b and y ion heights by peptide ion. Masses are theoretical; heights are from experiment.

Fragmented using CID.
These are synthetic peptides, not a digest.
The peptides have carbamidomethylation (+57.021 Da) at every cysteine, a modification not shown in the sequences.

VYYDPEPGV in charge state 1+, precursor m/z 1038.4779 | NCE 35
426.202 1 b3
498.256 19 y5
541.229 9 b4
613.283 10 y6
638.282 4 b5
767.325 100 b6
776.346 10 y7
864.377 4 b7
921.399 19 b8
939.409 7 y8

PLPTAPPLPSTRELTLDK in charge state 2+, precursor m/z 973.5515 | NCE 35
476.271 2 y4
480.282 9 b5
577.334 2 b6
589.356 2 y5
733.914 34 y13²⁺
735.919 2 b14²⁺
769.433 7 y14²⁺
786.443 3 b15²⁺
787.471 5 b8
842.985 5 b16²⁺
868.483 100 y16²⁺
874.499 1 y7
900.499 34 b17²⁺
925.025 4 y17²⁺
1062.579 2 y9
1159.632 10 y10
1272.716 1 y11
1357.747 2 b13
1369.769 5 y12
1466.821 50 y13
1470.832 3 b14
1537.858 3 y14
1735.959 1 y16
1799.990 2 b17

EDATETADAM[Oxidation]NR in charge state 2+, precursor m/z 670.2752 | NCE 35
289.162 4 y2
316.114 3 b3
417.162 3 b4
436.197 7 y3
462.198 2 y8²⁺
507.234 19 y4
512.722 5 y9²⁺
546.204 10 b5
548.240 6 y10²⁺
605.754 11 y11²⁺
622.261 100 y5
647.252 13 b6
693.298 45 y6
718.289 4 b7
794.346 68 y7
833.316 6 b8
904.353 5 b9
923.389 16 y8
1024.436 11 y9
1051.388 2 b10
1165.431 4 b11

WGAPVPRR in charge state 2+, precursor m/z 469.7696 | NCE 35
175.119 42 y1
244.108 68 b2
264.174 1 y4²⁺
312.701 100 y5²⁺
315.145 56 b3
331.220 3 y2
348.219 57 y6²⁺
376.730 30 y7²⁺
382.714 7 b7²⁺
412.198 16 b4
428.273 63 y3
511.266 13 b5
527.341 7 y4
608.319 25 b6
624.394 76 y5
695.431 6 y6
752.453 15 y7
764.420 48 b7

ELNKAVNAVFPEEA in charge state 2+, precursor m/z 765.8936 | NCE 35
445.193 50 y4
485.272 2 b4
543.801 11 b10²⁺
556.309 3 b5
587.809 2 y11²⁺
592.261 72 y5
644.830 2 y12²⁺
655.377 15 b6
656.848 9 b12²⁺
691.330 100 y6
701.372 2 y13²⁺
721.370 16 b13²⁺
840.457 11 b8
876.410 15 y8
939.526 48 b9
975.478 2 y9
1046.515 2 y10
1086.594 53 b10
1312.690 2 b12

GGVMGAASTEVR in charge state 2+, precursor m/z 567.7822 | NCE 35
175.119 4 y1
214.119 15 b3
274.187 12 y2
345.159 13 b4
402.181 10 b5
403.230 17 y3
461.227 47 y9²⁺
473.218 36 b6
504.278 27 y4
510.761 7 y10²⁺
539.271 14 y11²⁺
544.255 43 b7
591.310 66 y5
631.287 15 b8
662.347 72 y6
732.334 6 b9
733.384 31 y7
790.405 100 y8
861.377 9 b10
921.446 19 y9
960.445 11 b11

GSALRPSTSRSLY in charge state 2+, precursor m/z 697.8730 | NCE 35
216.098 1 b3
295.165 4 y2
329.182 3 b4
455.735 2 y8²⁺
485.283 25 b5
507.278 28 b10²⁺
533.786 11 y9²⁺
538.298 3 y4
550.794 29 b11²⁺
582.336 4 b6
590.328 11 y10²⁺
607.336 19 b12²⁺
625.330 4 y5
625.846 7 y11²⁺
669.368 32 b7
726.378 4 y6
770.416 4 b8
813.410 5 y7
857.448 4 b9
910.463 100 y8
1066.564 3 y9

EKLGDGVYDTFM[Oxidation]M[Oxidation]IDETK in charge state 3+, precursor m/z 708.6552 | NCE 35
246.619 6 y4²⁺
248.160 39 y2
300.653 6 b6²⁺
303.161 3 y5²⁺
371.229 6 b3
376.678 6 y6²⁺
377.203 17 y3
431.719 3 b8²⁺
450.196 42 y7²⁺
489.232 3 b9²⁺
492.230 64 y4
523.730 42 y8²⁺
539.756 6 b10²⁺
543.277 11 b5
574.254 47 y9²⁺
600.299 19 b6
605.314 47 y5
613.290 11 b11²⁺
631.768 31 y10²⁺
686.808 47 b12²⁺
699.367 81 b7
752.349 44 y6
760.326 8 b13²⁺
791.344 14 y13²⁺
816.868 17 b14²⁺
848.858 8 y14²⁺
862.430 14 b8
874.381 31 b15²⁺
877.368 11 y15²⁺
899.385 100 y7
933.910 33 y16²⁺
938.903 83 b16²⁺
977.457 14 b9
989.426 42 b17²⁺
1046.453 22 y8
1078.505 17 b10
1147.501 6 y9
1225.573 8 b11
1262.528 11 y10

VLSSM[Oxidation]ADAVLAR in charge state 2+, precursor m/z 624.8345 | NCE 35
213.160 15 b2
246.156 14 y2
300.192 7 b3
322.690 3 y6²⁺
358.208 2 y7²⁺
359.240 41 y3
387.224 2 b4
431.726 18 y8²⁺
458.309 18 y4
475.242 10 y9²⁺
518.758 76 y10²⁺
529.346 19 y5
534.259 12 b5
575.300 17 y11²⁺
605.296 9 b6
644.373 28 y6
715.410 48 y7
720.323 7 b7
791.360 11 b8
862.445 24 y8
890.429 20 b9
949.477 26 y9
1003.513 10 b10
1036.509 100 y10
1074.550 7 b11